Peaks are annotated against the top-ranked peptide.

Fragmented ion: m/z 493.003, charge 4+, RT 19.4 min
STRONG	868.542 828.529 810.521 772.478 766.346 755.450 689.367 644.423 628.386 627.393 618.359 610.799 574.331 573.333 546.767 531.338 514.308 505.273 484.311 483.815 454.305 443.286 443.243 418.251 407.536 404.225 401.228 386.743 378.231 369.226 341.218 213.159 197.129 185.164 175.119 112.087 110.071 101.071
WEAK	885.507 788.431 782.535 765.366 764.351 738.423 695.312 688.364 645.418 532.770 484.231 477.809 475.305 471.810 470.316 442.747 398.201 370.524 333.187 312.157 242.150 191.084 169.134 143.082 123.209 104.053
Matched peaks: y1 175.12, y5 505.27, Imm-Q 101.07, b10+++ 407.54, b10++ 610.80, b9++ 546.77, y4 404.23, y6 618.36, Imm-R-NH3 112.09, Imm-H 110.07, Imm-M 104.05, y3 333.19
Peptide call: DGRIHTQFHQMLTATGR
How sure: 90%
PTMs: none
Elemental formula: C83H133N29O25S
Intensity explained: 23%
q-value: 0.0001
Protein match: DNA polymerase I (polA, B2UNN5)
Residues: 669-685
Looks chimeric with: VLQILSRR [z=2] - b2 213.16, b3 341.22, y3 418.25, b4 454.31, y4 531.34, y5 644.42, y6 772.48, b7 810.52

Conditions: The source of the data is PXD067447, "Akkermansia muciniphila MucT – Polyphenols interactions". In terms of species, the sample is from Akkermansia muciniphila ATCC BAA-835. Cell pellets lysed by sonication in Tris buffer, proteins reduced, alkylated and trypsin digested; peptides analysed by nanoLC-MS/MS on an nLC1000 with an Orbitrap Exploris 480. Experimental condition: strain: MucT (ATCC BAA-835); material: cells; medium: basal medium; treatment: vehicle control; time: 12 h. Cleavage enzyme: trypsin. The mass spectrometer used was Orbitrap Exploris 480, with HCD as the fragmentation method.